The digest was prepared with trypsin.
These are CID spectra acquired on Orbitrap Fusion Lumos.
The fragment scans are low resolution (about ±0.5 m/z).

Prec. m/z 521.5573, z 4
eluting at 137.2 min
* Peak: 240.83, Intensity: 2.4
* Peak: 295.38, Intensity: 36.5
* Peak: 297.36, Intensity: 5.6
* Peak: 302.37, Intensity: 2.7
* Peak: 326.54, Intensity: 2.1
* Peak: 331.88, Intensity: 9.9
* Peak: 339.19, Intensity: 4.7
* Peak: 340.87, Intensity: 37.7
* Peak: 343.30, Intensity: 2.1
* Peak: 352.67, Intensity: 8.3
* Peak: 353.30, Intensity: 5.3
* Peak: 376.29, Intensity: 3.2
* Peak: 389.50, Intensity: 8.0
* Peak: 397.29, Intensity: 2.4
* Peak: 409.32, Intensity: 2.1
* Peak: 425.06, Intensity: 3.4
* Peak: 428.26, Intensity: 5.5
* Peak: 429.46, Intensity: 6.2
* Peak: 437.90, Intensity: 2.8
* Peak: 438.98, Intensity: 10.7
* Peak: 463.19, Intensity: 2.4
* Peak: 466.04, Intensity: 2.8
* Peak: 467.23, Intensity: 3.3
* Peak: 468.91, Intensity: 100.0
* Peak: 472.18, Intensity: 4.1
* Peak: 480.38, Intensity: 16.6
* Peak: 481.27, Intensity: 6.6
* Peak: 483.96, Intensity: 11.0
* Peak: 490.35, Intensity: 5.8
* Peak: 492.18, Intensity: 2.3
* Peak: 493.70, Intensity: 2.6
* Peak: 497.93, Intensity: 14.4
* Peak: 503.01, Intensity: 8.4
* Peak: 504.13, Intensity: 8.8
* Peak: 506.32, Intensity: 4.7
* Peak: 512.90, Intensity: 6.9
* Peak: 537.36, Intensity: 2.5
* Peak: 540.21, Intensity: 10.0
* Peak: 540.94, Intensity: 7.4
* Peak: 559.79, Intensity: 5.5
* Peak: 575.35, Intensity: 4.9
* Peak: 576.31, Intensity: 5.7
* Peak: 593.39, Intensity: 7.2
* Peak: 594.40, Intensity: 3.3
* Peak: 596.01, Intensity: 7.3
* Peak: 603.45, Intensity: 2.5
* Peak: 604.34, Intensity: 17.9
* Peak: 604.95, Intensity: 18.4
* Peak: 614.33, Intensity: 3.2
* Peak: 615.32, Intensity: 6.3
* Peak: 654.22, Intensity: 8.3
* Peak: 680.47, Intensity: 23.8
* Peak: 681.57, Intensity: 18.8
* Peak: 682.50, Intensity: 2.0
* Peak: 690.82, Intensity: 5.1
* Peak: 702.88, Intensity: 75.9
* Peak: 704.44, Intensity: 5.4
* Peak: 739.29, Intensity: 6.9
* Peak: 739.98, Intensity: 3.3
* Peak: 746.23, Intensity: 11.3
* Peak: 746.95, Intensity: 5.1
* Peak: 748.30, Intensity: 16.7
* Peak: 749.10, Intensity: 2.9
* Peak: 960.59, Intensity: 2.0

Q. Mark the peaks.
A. y(1) = 376.29 | y(3)++ = 295.38 | y(4) = 704.44 | y(4)++ = 352.67 | y(6)++ = 483.96 | y(7)++ = 540.21 | y(8)++ = 604.34 | y(9)++ = 654.22 | y(10)++ = 702.88 | y(10)+++ = 468.91 | y(11)++ = 746.23 | y(11)+++ = 497.93 | b(1) = 343.30 | b(2) = 480.38 | b(3) = 593.39 | b(4) = 680.47 | b(4)++ = 340.87 | b(5)++ = 389.50 | b(6)++ = 438.98 | b(7)++ = 503.01 | b(11)++ = 748.30 | b(2) isotope = 481.27 | b(3) isotope = 594.40

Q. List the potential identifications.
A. {"[TMT6plex]-LHLSPVQIFDDGRK[TMT6plex]": "99%"}

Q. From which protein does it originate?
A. T-cell surface protein tactile (CD96, P40200), residues 231 to 244.

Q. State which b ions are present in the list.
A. b1, b2, b3, b4, b5, b6, b7 and b11.